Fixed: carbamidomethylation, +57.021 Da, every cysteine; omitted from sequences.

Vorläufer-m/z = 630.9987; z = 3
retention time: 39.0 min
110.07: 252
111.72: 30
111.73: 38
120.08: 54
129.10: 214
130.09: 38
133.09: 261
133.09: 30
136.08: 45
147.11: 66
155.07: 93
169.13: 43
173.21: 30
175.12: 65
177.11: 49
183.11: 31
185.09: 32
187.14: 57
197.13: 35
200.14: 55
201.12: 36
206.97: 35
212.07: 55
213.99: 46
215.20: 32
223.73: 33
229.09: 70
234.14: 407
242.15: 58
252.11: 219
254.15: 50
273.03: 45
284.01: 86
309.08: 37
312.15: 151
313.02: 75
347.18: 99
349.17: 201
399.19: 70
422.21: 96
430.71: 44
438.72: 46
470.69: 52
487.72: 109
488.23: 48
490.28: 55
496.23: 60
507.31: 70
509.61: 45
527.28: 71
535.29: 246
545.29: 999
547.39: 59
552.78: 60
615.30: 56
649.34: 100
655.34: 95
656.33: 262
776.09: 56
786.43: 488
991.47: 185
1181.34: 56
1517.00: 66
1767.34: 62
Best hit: HNLGINNNNILQPVDSK selected as M+1
Estimated confidence: fairly high
Next best: -
Elemental formula: C80H132N26O27
Calculated monoisotopic mass: 1888.9755 Da
Share of listed intensity explained: 70%
Bonds covered: 10 of 16
Protein: Macoilin (MACO1, Q8N5G2)
Observed mass: 1889.974 Da (M+1 peak)
Residues whose order the peaks leave open: H1-N2, L3-G4, L11-Q12, P13-V14
Ions assigned: imm H = 110.07, y1-H2O = 129.10, y1-NH3 = 130.09, y1 = 147.11, int. PV-CO = 169.13, int. PV = 197.13, int. NN = 229.09, y2 = 234.14, int. LQ = 242.15, b2 = 252.11, int. PVD = 312.15, b3-H2O = 347.18, y3 = 349.17, int. PVDS = 399.19, b4 = 422.21, b8-NH3²⁺ = 430.71, b9-NH3²⁺ = 487.72, b9²⁺ = 496.23, y5-H2O = 527.28, b5 = 535.29, y5 = 545.29, b10²⁺ = 552.78, b6 = 649.34, y6-H2O = 655.34, y6-NH3 = 656.33, y7 = 786.43, b9 = 991.47

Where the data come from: Sample origin: Homo sapiens. The sample was digested using trypsin. The fragmentation method was HCD.